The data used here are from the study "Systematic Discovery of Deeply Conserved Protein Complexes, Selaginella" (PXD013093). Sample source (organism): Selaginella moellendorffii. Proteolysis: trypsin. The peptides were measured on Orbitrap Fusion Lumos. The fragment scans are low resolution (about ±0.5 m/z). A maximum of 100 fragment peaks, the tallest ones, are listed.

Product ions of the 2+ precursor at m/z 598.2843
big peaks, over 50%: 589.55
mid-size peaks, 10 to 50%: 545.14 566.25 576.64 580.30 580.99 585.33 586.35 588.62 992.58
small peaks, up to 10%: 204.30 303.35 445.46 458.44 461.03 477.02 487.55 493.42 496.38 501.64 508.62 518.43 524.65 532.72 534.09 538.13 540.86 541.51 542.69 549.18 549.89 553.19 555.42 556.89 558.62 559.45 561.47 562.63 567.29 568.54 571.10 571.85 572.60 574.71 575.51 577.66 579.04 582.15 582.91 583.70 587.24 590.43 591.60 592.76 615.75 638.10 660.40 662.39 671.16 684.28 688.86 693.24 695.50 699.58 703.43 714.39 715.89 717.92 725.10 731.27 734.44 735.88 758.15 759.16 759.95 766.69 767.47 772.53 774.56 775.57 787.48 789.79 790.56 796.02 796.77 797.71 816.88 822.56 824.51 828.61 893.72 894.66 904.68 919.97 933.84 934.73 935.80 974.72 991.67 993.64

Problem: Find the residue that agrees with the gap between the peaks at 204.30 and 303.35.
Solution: Peak-to-peak difference 99.05; matches valine (V), residue mass 99.07.

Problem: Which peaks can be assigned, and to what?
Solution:
204.30  y2
303.35  y3
445.46  y5
790.56  y8
904.68  y9
991.67  y10
493.42  b5
822.56  b8
992.58  b10
772.53  y8-H2O
734.44  b7-NH3
589.55  precursor-H2O^2
993.64  b10 M+1

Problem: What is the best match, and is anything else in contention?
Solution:
1. GFSNSEEAAVGK | very strong

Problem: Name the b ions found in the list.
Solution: b5, b8 and b10.

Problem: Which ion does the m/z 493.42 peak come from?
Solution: The peak at m/z 493.42 is b5: the first 5 residues (GFSNS), charge 1+.